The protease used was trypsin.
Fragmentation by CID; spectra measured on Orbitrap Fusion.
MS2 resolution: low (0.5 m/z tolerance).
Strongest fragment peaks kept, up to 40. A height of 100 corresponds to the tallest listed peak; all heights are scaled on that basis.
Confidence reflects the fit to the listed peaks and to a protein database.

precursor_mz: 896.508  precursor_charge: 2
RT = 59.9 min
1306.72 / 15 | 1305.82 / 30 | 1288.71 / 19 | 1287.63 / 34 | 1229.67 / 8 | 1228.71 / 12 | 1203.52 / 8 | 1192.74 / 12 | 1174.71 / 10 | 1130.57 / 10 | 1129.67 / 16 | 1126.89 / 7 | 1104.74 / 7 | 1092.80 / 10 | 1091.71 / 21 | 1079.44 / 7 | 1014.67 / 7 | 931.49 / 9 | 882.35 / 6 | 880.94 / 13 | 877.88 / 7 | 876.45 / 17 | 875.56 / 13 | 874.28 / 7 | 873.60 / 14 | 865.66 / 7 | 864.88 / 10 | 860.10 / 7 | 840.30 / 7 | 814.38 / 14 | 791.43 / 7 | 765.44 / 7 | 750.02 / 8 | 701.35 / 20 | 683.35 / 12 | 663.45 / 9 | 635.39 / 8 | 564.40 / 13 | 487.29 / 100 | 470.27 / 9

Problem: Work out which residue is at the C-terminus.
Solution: Lysine, symbol K.

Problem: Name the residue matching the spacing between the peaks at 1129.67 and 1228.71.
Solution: Gap: 99.04 | Match: valine (V) | Residue mass: 99.07

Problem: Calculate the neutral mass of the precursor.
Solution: The calculation (m/z − 1.00728) × 2 returns 1791.001 Da.

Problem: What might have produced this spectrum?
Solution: LLAEHVDSLITIPNEK
Match probability: 99%
Not ruled out: n/a

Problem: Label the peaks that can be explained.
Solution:
487.29: y4
701.35: y6
814.38: y7
1014.67: y9
1129.67: y10
1228.71: y11
840.30: y15^2
564.40: b5
663.45: b6
1091.71: b10
1192.74: b11
1305.82: b12
470.27: y4-NH3
1174.71: b11-H2O
635.39: a6
683.35: y12^2 or y6-H2O
1092.80: b10 M+1
1130.57: y10 M+1
1229.67: y11 M+1
1306.72: b12 M+1